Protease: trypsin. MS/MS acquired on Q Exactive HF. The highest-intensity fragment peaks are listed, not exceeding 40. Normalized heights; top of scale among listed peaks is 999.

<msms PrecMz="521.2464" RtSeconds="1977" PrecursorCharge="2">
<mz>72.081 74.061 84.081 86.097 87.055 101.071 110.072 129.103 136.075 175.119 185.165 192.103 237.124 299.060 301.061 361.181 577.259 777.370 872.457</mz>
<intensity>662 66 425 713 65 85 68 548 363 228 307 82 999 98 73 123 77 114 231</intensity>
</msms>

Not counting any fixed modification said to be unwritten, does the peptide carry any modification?
None.

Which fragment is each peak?
ion	m/z
a1+	74.061
imm(L/I)	86.097
imm(Y)	136.075
y1+	175.119
a2+	237.124
y3+	361.181
y5+	577.259
y7+	777.370

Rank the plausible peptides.
TYSLTDEGR
Probability correct: 99%